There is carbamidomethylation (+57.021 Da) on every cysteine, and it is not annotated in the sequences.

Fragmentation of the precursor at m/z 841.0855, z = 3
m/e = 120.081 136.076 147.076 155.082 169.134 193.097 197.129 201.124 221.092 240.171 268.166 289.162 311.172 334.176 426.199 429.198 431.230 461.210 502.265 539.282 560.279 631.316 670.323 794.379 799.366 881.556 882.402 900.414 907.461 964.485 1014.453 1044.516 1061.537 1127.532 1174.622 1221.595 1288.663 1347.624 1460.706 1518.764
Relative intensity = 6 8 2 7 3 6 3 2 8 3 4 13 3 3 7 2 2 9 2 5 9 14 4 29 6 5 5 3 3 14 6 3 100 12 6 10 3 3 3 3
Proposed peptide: GYIPVNDLMETNLPGIYAVGDNR, probability 0.99
Modifications: none | Calculated mass: 2520.2319 Da | Precursor error: +1.1 ppm | Intensity explained: 82% | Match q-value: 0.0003 | Neutral mass: 2520.235 Da | Order not fixed by the main ion series: G1-Y2, V5-M9, E10-T11, G20-D21, N22-R23
Peak labels: y2 at 289.16, y4 at 461.21, y5 at 560.28, y6 at 631.32, y7 at 794.38, y8 at 907.46, y9 at 964.49, y10 at 1061.54, y11 at 1174.62, y12 at 1288.66, y14 at 1518.76, b2 at 221.09, b3 at 334.18, b4 at 431.23, b12 at 1347.62, b13 at 1460.71, y10-NH3 at 1044.52, a2 at 193.10, internal PG at 155.08, internal PV-CO at 169.13, internal PV at 197.13, internal LPG at 268.17, internal PVN at 311.17, internal PVND at 426.20, internal PGIYA at 502.27, internal PVNDL at 539.28, internal PVNDLM at 670.32, imm. Y at 136.08

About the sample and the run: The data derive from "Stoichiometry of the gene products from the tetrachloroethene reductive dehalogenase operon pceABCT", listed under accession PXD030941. The enzyme used for digestion was trypsin. The instrument in this experiment was Orbitrap Exploris 480.